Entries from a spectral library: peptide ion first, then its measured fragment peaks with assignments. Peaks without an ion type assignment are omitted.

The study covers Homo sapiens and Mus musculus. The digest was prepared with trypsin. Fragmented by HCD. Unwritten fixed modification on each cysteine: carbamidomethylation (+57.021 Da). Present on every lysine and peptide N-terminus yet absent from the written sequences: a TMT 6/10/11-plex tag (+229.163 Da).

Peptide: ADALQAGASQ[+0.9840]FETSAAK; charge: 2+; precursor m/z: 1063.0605
120.081 ; intensité 31 [imm. F]
230.169 ; intensité 1000 [intact tag]
273.212 ; intensité 69 [a1]
301.207 ; intensité 167 [b1]
376.275 ; intensité 463 [y1]
416.234 ; intensité 759 [b2]
447.312 ; intensité 308 [y2]
459.277 ; intensité 78 [a3]
487.270 ; intensité 468 [b3]
518.348 ; intensité 218 [y3]
572.361 ; intensité 151 [a4]
600.354 ; intensité 430 [b4]
605.380 ; intensité 193 [y4]
706.429 ; intensité 259 [y5]
728.411 ; intensité 294 [b5]
799.446 ; intensité 112 [b6]
835.472 ; intensité 99 [y6]
856.471 ; intensité 144 [b7]
927.506 ; intensité 124 [b8]
982.537 ; intensité 124 [y7]
1054.064 ; intensité 47 [precursor-18^2+]
1054.548 ; intensité 79 [precursor-17^2+]
1111.590 ; intensité 59 [y8]
1143.578 ; intensité 107 [b10]
1198.620 ; intensité 100 [y9]
1326.661 ; intensité 138 [y11]
1397.708 ; intensité 120 [y12]
1589.768 ; intensité 46 [b14-18]
1749.843 ; intensité 54 [b16]
Confidence: secure

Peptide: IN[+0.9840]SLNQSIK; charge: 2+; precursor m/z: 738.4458
230.170 ; intensité 1000 [intact tag]
315.260 ; intensité 189 [a1]
343.254 ; intensité 177 [b1]
376.276 ; intensité 482 [y1]
440.269 ; intensité 25 [b2-18]
458.281 ; intensité 367 [b2]
489.360 ; intensité 120 [y2]
517.317 ; intensité 29 [a3]
545.314 ; intensité 164 [b3]
558.381 ; intensité 21 [y3-18]
576.394 ; intensité 164 [y3]
630.405 ; intensité 79 [a4]
658.402 ; intensité 90 [b4]
704.454 ; intensité 65 [y4]
729.935 ; intensité 124 [precursor-17^2+]
744.448 ; intensité 22 [a5]
772.444 ; intensité 117 [b5]
818.494 ; intensité 101 [y5]
872.502 ; intensité 35 [a6]
900.498 ; intensité 119 [b6]
959.536 ; intensité 21 [a7]
969.513 ; intensité 63 [b7-18]
987.537 ; intensité 126 [b7]
1018.612 ; intensité 99 [y7]
1100.616 ; intensité 40 [b8]
1133.639 ; intensité 95 [y8]
Confidence: secure

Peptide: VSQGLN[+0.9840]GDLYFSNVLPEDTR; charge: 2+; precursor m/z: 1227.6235
158.090 ; intensité 41 [y1-17]
175.118 ; intensité 147 [y1]
227.102 ; intensité 51 [internal PE]
230.169 ; intensité 577 [intact tag]
259.138 ; intensité 42 [y2-17]
276.166 ; intensité 1000 [y2]
301.244 ; intensité 209 [a1]
329.238 ; intensité 324 [b1]
391.193 ; intensité 92 [y3]
416.270 ; intensité 159 [b2]
516.335 ; intensité 51 [a3]
544.328 ; intensité 143 [b3]
600.260 ; intensité 82 [y5-17]
601.348 ; intensité 203 [b4]
617.288 ; intensité 235 [y5]
686.440 ; intensité 114 [a5]
714.430 ; intensité 183 [b5]
730.370 ; intensité 84 [y6]
829.459 ; intensité 436 [b6]
1001.508 ; intensité 199 [b8]
1030.513 ; intensité 75 [y9]
1114.587 ; intensité 87 [b9]
1177.578 ; intensité 129 [y10]
1277.659 ; intensité 48 [b10]
1340.650 ; intensité 61 [y11]
1453.722 ; intensité 218 [y12]
Confidence: secure

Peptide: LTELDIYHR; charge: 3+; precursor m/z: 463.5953
110.071 ; intensité 198 [imm. H]
136.075 ; intensité 224 [imm. Y]
156.593 ; intensité 54 [y2^2+]
175.118 ; intensité 500 [y1]
230.170 ; intensité 278 [intact tag]
238.123 ; intensité 58 [y3^2+]
273.134 ; intensité 69 [internal YH-28]
294.665 ; intensité 77 [y4^2+]
295.150 ; intensité 149 [y2-17]
301.128 ; intensité 171 [internal YH]
312.176 ; intensité 320 [y2]
315.258 ; intensité 126 [a1]
343.254 ; intensité 293 [b1]
416.308 ; intensité 73 [a2]
426.291 ; intensité 195 [b2-18]
444.301 ; intensité 406 [b2]
458.215 ; intensité 138 [y3-17]
475.239 ; intensité 687 [y3]
545.348 ; intensité 267 [a3]
555.333 ; intensité 68 [b3-18]
573.342 ; intensité 1000 [b3]
588.324 ; intensité 293 [y4]
686.423 ; intensité 73 [b4]
703.353 ; intensité 353 [y5]
801.452 ; intensité 486 [b5]
Confidence: secure

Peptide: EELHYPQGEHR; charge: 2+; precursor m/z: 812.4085
110.071 ; intensité 292 [imm. H]
158.091 ; intensité 126 [y1-17]
175.118 ; intensité 701 [y1]
226.118 ; intensité 116 [internal PQ]
230.169 ; intensité 658 [intact tag]
251.149 ; intensité 64 [internal LH]
295.151 ; intensité 146 [y2-17]
301.128 ; intensité 70 [internal HY]
312.176 ; intensité 614 [y2]
324.130 ; intensité 68 [internal GEH]
331.216 ; intensité 257 [a1]
359.212 ; intensité 399 [b1]
362.181 ; intensité 57 [y6^2+]
380.191 ; intensité 87 [internal ELH]
412.179 ; intensité 147 [internal PQGE]
460.259 ; intensité 284 [a2]
488.253 ; intensité 1000 [b2]
498.236 ; intensité 54 [y4]
549.240 ; intensité 161 [internal PQGEH]
573.342 ; intensité 239 [a3]
601.337 ; intensité 647 [b3]
626.296 ; intensité 56 [y5]
706.326 ; intensité 275 [y6-17]
710.398 ; intensité 307 [a4]
723.350 ; intensité 513 [y6]
738.395 ; intensité 641 [b4]
803.898 ; intensité 86 [precursor-17^2+]
869.380 ; intensité 91 [y7-17]
873.462 ; intensité 123 [a5]
886.412 ; intensité 192 [y7]
901.455 ; intensité 261 [b5]
1023.470 ; intensité 161 [y8]
Confidence: secure